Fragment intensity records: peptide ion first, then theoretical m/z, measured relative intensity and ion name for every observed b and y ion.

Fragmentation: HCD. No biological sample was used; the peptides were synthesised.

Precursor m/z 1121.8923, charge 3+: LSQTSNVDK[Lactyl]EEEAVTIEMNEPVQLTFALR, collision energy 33
175.119 78 y1
201.123 25 b2
288.203 19 y2
329.182 20 b3
359.240 18 y3
607.356 14 y5
652.304 29 b11^2
1044.620 100 y9
1287.706 27 y11
1322.618 19 b23^2
1547.789 24 y13

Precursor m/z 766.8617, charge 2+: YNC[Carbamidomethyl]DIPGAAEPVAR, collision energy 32
175.119 15 y1
246.156 1 y2
278.114 14 b2
345.224 1 y3
434.238 4 y9^2
438.144 4 b3
442.277 9 y4
553.171 16 b4
571.320 2 y5
642.357 4 y6
666.255 6 b5
685.330 1 y13^2
713.394 1 y7
770.416 5 y8
867.468 100 y9
891.367 1 b8
980.552 5 y10
1095.579 6 y11
1188.499 1 b11
1255.610 3 y12
1358.604 1 b13
1369.653 1 y13

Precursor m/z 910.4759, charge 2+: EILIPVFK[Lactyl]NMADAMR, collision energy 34
175.119 6 y1
243.134 59 b2
306.159 1 y2
356.218 33 b3
377.197 17 y3
469.302 1 b4
492.223 3 y4
563.261 4 y5
578.268 1 y9^2
627.802 1 y10^2
676.328 6 y11^2
694.301 3 y6
732.871 1 y12^2
789.413 1 y13^2
808.344 9 y7
1008.460 8 y8
1155.529 16 y9
1254.597 4 y10
1351.650 100 y11
1464.734 4 y12
1577.818 1 y13

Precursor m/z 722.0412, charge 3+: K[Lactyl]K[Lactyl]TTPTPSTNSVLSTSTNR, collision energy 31
175.119 36 y1
201.123 13 b2^2
289.162 7 y2
302.171 6 b4^2
390.210 5 y3
401.239 32 b2
449.748 2 b7^2
477.242 17 y4
493.264 1 b8^2
502.287 16 b3
578.289 23 y5
603.335 24 b4
644.325 23 b11^2
665.321 78 y6
693.859 4 b12^2
700.388 5 b5
778.405 100 y7
801.435 53 b6
877.474 7 y8
964.506 12 y9
985.520 2 b8
1078.549 24 y10
1086.568 4 b9
1179.596 2 y11
1266.628 1 y12
1386.711 1 b12

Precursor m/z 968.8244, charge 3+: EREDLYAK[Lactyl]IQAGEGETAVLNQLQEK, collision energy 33
147.113 17 y1
276.155 6 y2
404.214 17 y3
517.298 15 y4
530.221 12 b4
539.264 17 b8^2
595.806 8 b9^2
643.305 18 b5
645.357 13 y5
659.836 7 b10^2
695.354 11 b11^2
759.400 44 y6
788.386 20 b13^2
806.368 23 b6
872.484 54 y7
877.405 39 b7
971.552 36 y8
1042.589 22 y9
1077.521 100 b8
1143.637 30 y10
1190.605 57 b9
1272.679 8 y11
1318.664 32 b10
1329.701 24 y12
1389.701 14 b11
1446.722 9 b12
1458.743 8 y13
1515.765 20 y14
1575.765 8 b13
1586.802 11 y15

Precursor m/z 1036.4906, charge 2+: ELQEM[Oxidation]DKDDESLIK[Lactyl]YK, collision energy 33
147.113 24 y1
310.176 77 y2
371.193 17 b3
510.292 100 y3
623.376 27 y4
1067.562 25 y8
1182.589 26 y9
1310.684 16 y10

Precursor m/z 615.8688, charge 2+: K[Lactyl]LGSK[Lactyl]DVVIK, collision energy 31
147.113 61 y1
260.197 37 y2
314.207 34 b2
359.265 15 y3
371.229 32 b3
436.740 1 b7^2
458.261 1 b4
458.334 12 y4
459.269 1 y8^2
486.274 8 b8^2
515.811 2 y9^2
573.361 8 y5
773.404 3 b6
773.477 6 y6
860.509 7 y7
872.472 12 b7
917.530 100 y8
971.541 5 b8
1030.614 17 y9

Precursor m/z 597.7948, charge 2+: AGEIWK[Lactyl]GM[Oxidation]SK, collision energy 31
129.066 31 b2
147.113 70 y1
234.145 12 y2
258.108 100 b3
371.193 11 b4
412.702 9 y6^2
438.202 67 y4
469.244 20 y7^2
557.272 13 b5
638.318 52 y5
757.388 6 b6
824.397 72 y6
937.481 21 y7
1123.545 1 y9